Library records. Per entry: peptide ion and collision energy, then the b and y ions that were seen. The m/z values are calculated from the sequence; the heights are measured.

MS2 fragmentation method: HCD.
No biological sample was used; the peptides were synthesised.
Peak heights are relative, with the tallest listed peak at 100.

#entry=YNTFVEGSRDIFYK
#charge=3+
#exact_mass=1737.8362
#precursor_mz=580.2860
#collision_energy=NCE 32
# Product m/z	int	Annotation
147.113	58.0	y1
278.114	62.0	b2
310.176	67.0	y2
379.161	11.0	b3
457.245	22.0	y3
464.748	1.0	y7(2+)
493.259	29.0	y8(2+)
557.780	48.0	y9(2+)
570.329	18.0	y4
607.314	100.0	y10(2+)
625.298	3.0	b5
680.848	65.0	y11(2+)
685.356	3.0	y5
731.372	91.0	y12(2+)
788.394	44.0	y13(2+)
841.457	2.0	y6
928.489	3.0	y7
985.510	27.0	y8
1114.553	36.0	y9
1213.621	28.0	y10
1360.690	6.0	y11
1429.675	4.0	b12

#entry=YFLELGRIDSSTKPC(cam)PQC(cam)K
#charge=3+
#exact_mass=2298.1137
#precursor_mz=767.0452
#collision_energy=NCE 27
# Product m/z	int	Annotation
147.113	8.7	y1
307.143	8.7	y2
311.139	34.8	b2
395.173	13.0	y6(2+)
424.223	8.7	b3
532.255	17.4	y4
553.266	4.3	b4
596.776	21.7	y10(2+)
755.899	4.3	b13(2+)
789.338	73.9	y6
817.393	21.7	y14(2+)
873.935	26.1	y15(2+)
917.433	4.3	y7
938.456	39.1	y16(2+)
994.998	100.0	y17(2+)
996.996	8.7	b17(2+)
1068.532	21.7	y18(2+)
1107.583	13.0	b9
1281.647	8.7	b11
1382.695	17.4	b12
1510.790	4.3	b13

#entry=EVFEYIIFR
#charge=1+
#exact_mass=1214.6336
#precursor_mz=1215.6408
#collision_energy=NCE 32
# Product m/z	int	Annotation
175.119	76.0	y1
229.118	23.0	b2
322.187	24.0	y2
376.187	42.0	b3
435.271	21.0	y3
505.229	100.0	b4
548.355	13.0	y4
668.293	89.0	b5
711.419	91.0	y5
781.377	49.0	b6
840.461	7.0	y6
894.461	8.0	b7
987.530	7.0	y7
1086.598	35.0	y8

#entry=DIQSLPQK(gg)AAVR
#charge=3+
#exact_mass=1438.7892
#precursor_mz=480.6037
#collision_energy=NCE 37
# Product m/z	int	Annotation
175.119	19.0	y1
229.118	12.0	b2
274.187	7.0	y2
329.703	2.0	y5(2+)
345.224	19.0	y3
357.177	5.0	b3
393.733	2.0	y6(2+)
416.262	45.0	y4
442.259	90.0	y7(2+)
444.209	3.0	b4
498.801	3.0	y8(2+)
658.399	41.0	y5
786.458	29.0	y6
883.511	100.0	y7
996.595	8.0	y8
1083.627	4.0	y9

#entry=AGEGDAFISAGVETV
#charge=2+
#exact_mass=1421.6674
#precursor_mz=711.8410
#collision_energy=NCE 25
# Product m/z	int	Annotation
118.086	25.0	y1
219.134	100.0	y2
258.108	9.0	b3
348.177	27.0	y3
430.157	19.0	b5
501.194	15.0	b6
504.266	10.0	y5
575.304	9.0	y6
648.262	40.0	b7
662.336	58.0	y7
761.346	51.0	b8
775.420	21.0	y8
848.378	14.0	b9
919.416	11.0	b10
976.437	24.0	b11
1075.505	28.0	b12
1204.548	44.0	b13
1305.596	9.0	b14

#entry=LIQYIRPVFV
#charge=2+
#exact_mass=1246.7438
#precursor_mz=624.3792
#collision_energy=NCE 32
# Product m/z	int	Annotation
118.086	7.0	y1
227.175	19.0	b2
265.155	18.0	y2
355.234	14.0	b3
461.276	6.0	y4
511.295	2.0	y8(2+)
518.297	4.0	b4
617.377	19.0	y5
730.461	31.0	y6
787.482	7.0	b6
893.524	67.0	y7
983.604	9.0	b8
1021.583	100.0	y8
1130.672	3.0	b9
1134.667	4.0	y9

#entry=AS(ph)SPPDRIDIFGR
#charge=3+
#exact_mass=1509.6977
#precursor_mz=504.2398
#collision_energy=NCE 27
# Product m/z	int	Annotation
175.119	2.0	y1
232.140	1.0	y2
239.043	4.0	b2
379.209	4.0	y3
438.756	9.0	y7(2+)
492.293	9.0	y4
496.270	3.0	y8(2+)
544.796	80.0	y9(2+)
593.322	100.0	y10(2+)
607.320	2.0	y5
636.838	26.0	y11(2+)
720.338	1.0	y12(2+)

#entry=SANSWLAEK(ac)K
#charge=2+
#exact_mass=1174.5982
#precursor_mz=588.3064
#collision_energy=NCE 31
# Product m/z	int	Annotation
147.113	10.0	y1
159.076	33.0	b2
273.119	12.0	b3
317.218	49.0	y2
360.151	14.0	b4
408.734	2.0	y6(2+)
446.261	22.0	y3
509.272	2.0	y8(2+)
517.298	88.0	y4
546.231	3.0	b5
630.382	100.0	y5
659.315	2.0	b6
816.461	54.0	y6
903.493	43.0	y7
1017.536	29.0	y8

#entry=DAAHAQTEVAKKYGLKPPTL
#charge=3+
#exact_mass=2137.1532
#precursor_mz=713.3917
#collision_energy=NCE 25
# Product m/z	int	Annotation
132.102	2.0	y1
187.071	8.0	b2
258.108	5.0	b3
330.202	9.0	y3
395.167	26.0	b4
427.255	100.0	y4
466.204	18.0	b5
508.811	29.0	y9(2+)
555.350	8.0	y5
572.858	12.0	y10(2+)
594.263	6.0	b6
608.377	8.0	y11(2+)
625.828	52.0	b12(2+)
657.911	11.0	y12(2+)
695.311	9.0	b7
725.456	25.0	y7
735.870	5.0	b14(2+)
772.956	9.0	y14(2+)
792.412	19.0	b15(2+)
824.353	16.0	b8
836.985	20.0	y15(2+)
856.460	59.0	b16(2+)
872.504	53.0	y16(2+)
888.519	40.0	y8
904.986	8.0	b17(2+)
923.422	17.0	b9
941.033	17.0	y17(2+)
994.459	29.0	b10
1016.614	17.0	y9
1122.554	10.0	b11

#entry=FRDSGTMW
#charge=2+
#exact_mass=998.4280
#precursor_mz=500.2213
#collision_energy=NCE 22
# Product m/z	int	Annotation
205.097	60.0	y1
336.138	11.0	y2
398.176	2.0	b7(2+)
563.257	1.0	b5
664.305	23.0	b6
795.345	100.0	b7

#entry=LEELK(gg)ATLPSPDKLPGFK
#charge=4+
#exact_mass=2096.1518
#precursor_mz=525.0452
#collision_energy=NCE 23
# Product m/z	int	Annotation
147.113	3.0	y1
243.134	15.0	b2
362.538	14.0	y10(3+)
364.203	8.0	b5(2+)
372.177	9.0	b3
399.721	4.0	b6(2+)
400.233	4.0	y11(3+)
448.255	4.0	y4
450.245	8.0	b7(2+)
451.261	6.0	y8(2+)
485.261	11.0	b4
494.777	3.0	y9(2+)
506.787	10.0	b8(2+)
538.307	13.0	y14(3+)
543.303	100.0	y10(2+)
576.001	4.0	y15(3+)
599.845	20.0	y11(2+)
619.016	15.0	y16(3+)
650.369	33.0	y12(2+)
662.030	11.0	y17(3+)
685.888	31.0	y13(2+)
727.398	5.0	b5
798.436	4.0	b6
899.483	8.0	b7
901.514	5.0	y8
1012.567	2.0	b8

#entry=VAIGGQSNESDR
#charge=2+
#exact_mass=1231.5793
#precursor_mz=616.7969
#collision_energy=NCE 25
# Product m/z	int	Annotation
171.113	23.0	b2
175.119	3.0	y1
284.197	10.0	b3
290.146	1.0	y2
341.218	5.0	b4
377.178	4.0	y3
398.240	1.0	b5
446.691	2.0	y8(2+)
475.202	5.0	y9(2+)
506.221	3.0	y4
526.298	3.0	b6
531.744	100.0	y10(2+)
567.263	16.0	y11(2+)
620.263	7.0	y5
707.295	19.0	y6
835.354	7.0	y7
892.375	19.0	y8
949.397	76.0	y9
1062.481	18.0	y10
1133.518	3.0	y11